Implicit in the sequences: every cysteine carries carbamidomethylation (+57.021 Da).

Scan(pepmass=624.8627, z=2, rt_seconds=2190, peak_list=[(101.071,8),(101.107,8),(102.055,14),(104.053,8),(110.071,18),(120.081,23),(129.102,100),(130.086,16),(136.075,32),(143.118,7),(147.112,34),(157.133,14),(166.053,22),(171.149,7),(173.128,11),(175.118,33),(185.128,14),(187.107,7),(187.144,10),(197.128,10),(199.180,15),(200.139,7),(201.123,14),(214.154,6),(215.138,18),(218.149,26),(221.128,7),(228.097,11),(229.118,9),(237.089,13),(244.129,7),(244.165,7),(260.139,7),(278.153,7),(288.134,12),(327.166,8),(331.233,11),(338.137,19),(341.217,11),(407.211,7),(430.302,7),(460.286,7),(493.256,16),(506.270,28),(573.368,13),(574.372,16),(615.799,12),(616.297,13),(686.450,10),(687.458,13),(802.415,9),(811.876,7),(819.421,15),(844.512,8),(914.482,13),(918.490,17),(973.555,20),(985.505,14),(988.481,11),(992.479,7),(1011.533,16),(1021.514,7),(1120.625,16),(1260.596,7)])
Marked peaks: 147.112 = y1 | 218.149 = y2 | 331.233 = y3 | 430.302 = y4 | 844.512 = y8 | 973.555 = y9 | 1120.625 = y10 | 819.421 = b7 | 918.490 = b8 | 129.102 = y1-H2O | 130.086 = y1-NH3 | 200.139 = y2-H2O | 201.123 = y2-NH3 | 616.297 = b5-NH3 | 101.107 = a1 | 102.055 = imm E | 120.081 = imm F
Call: KFEEVSVVIAK
Reliability: confident
Other possibilities: nothing close
Theoretical neutral mass: 1247.7125 Da
Precursor mass error: -1.4 ppm
Matched intensity: 38%
Cleavages seen: 7 of 10
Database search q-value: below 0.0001
From protein: F-actin-uncapping protein LRRC16A-like isoform X1 (LOC116297813, A0A6P8I388)
Location: 961-971
Precursor neutral mass: 1247.711 Da

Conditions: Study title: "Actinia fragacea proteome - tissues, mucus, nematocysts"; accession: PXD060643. The analysed material came from Actinia fragacea. Recorded for this sample: material: nematocysts; extract: SDT buffer protein extract, trypsin digest. For digestion, trypsin was used. Data were collected on Q Exactive HF.